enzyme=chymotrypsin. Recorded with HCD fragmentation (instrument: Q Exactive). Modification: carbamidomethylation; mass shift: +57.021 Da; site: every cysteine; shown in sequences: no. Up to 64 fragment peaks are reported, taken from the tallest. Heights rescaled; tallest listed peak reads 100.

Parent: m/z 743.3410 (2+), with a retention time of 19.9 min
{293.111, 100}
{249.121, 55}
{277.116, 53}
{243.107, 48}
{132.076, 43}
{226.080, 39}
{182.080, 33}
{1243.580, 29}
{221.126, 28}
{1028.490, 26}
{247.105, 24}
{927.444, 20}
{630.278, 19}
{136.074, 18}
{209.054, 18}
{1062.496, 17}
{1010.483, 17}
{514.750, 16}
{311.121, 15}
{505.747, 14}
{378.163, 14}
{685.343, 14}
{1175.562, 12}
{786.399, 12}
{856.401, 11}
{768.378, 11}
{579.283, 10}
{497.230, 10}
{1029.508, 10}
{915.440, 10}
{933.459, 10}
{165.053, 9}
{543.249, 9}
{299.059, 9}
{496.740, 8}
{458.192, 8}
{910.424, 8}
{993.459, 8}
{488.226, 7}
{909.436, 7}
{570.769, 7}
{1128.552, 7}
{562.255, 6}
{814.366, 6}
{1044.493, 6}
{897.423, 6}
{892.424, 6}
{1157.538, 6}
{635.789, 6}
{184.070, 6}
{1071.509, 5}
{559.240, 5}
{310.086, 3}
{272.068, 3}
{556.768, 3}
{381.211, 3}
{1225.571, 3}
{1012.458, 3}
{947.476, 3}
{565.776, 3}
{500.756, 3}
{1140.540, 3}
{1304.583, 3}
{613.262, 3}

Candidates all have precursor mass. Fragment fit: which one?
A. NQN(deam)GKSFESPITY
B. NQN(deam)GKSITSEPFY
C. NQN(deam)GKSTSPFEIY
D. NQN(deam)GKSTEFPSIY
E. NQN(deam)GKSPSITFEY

Candidate E. Match counts for b and y ions: 7 for A, 9 for B, 8 for C, 7 for D and 15 for E.

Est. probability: 99%
Annotation: 136.074 immonium Y, 182.080 y1, 221.126 TF-CO internal, 226.080 b2-NH3, 243.107 b2, 249.121 TF internal, 277.116 FE internal, 293.111 y2-H2O, 311.121 y2, 378.163 TFE internal, 458.192 y3, 505.747 b10-H2O++, 514.750 b10++, 543.249 b5, 559.240 y4, 579.283 b11-H2O++, 613.262 b6-NH3, 630.278 b6, 814.366 b8, 856.401 y7, 909.436 b9-H2O, 910.424 b9-NH3, 927.444 b9, 1010.483 b10-H2O, 1028.490 b10, 1128.552 y10, 1157.538 b11-H2O, 1175.562 b11, 1225.571 y11-H2O, 1243.580 y11